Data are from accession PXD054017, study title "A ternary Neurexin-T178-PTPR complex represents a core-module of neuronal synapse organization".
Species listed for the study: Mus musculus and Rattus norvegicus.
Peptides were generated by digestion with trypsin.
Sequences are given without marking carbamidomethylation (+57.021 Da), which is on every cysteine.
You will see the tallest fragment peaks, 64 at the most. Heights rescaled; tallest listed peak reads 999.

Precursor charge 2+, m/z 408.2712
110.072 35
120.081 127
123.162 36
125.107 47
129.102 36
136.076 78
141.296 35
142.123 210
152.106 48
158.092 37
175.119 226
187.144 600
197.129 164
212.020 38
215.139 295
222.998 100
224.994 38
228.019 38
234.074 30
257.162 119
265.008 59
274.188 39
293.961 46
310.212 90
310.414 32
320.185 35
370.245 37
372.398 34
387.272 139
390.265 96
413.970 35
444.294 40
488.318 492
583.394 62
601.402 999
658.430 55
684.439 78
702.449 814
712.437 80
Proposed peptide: LTITLVR
Confidence: medium
Competing matches: ITLTLVR [very low]
Precursor neutral mass: 814.528 Da
Marked peaks for the first candidate: 158.09: y1-NH3, 175.12: y1, 187.14: a2, 197.13: b2-H2O, 215.14: b2, 257.16: y2-NH3, 274.19: y2, 310.21: b3-H2O, 370.25: y3-NH3, 387.27: y3, 488.32: y4, 583.39: y5-H2O, 601.40: y5, 684.44: y6-H2O, 702.45: y6